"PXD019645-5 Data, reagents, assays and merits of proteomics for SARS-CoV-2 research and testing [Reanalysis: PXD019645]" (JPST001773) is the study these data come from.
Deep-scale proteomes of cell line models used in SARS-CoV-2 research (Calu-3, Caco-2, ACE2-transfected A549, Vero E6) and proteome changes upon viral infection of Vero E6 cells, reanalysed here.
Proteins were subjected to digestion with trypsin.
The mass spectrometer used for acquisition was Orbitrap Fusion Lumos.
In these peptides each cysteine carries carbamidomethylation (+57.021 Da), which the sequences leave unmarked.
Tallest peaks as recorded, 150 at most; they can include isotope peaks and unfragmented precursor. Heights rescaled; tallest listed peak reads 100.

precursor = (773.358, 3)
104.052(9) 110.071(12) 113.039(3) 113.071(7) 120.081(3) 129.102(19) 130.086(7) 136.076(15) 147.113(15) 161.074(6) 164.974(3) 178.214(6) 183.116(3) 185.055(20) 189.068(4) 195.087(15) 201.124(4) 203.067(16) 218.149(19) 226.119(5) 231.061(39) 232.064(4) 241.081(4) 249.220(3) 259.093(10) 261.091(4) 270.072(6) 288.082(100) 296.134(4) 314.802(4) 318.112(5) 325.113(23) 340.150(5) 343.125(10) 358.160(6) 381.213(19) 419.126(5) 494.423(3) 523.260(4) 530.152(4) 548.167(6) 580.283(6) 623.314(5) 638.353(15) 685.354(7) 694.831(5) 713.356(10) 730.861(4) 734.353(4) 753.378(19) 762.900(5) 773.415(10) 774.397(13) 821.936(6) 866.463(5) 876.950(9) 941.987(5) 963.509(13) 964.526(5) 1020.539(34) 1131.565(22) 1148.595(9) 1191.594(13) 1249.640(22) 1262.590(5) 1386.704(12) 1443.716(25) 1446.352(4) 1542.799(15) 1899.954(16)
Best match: DDGMEEVVGHTQGPLDGSLYAK
ID confidence: high, 99%
PTMs: none; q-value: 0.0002; Residues the ladder does not order: E6-V7, G17-L19
Fragment assignments:
ion	m/z
imm. M	104.05
imm. H	110.07
y1-H2O	129.10
y1-NH3	130.09
imm. Y	136.08
y1	147.11
int(GM-CO)	161.07
int(GM)	189.07
int(GH)	195.09
y2-NH3	201.12
a2	203.07
y2	218.15
b2	231.06
b2 isotope	232.06
int(EE-H2O)	241.08
int(EE)	259.09
int(ME)	261.09
b3-H2O	270.07
b3	288.08
int(GHT)	296.13
int(GME)	318.11
int(EEV-H2O)	340.15
int(EEV)	358.16
y3	381.21
b4	419.13
b5-H2O	530.15
b5	548.17
y6	638.35
y14-H2O^2+	713.36
y7	753.38
y15-H2O^2+	762.90
y8	866.46
y17-H2O^2+	876.95
y9	963.51
y10	1020.54
y11-NH3	1131.57
y11	1148.60
y12	1249.64
y13	1386.70
y14	1443.72
y15	1542.80
y18	1899.95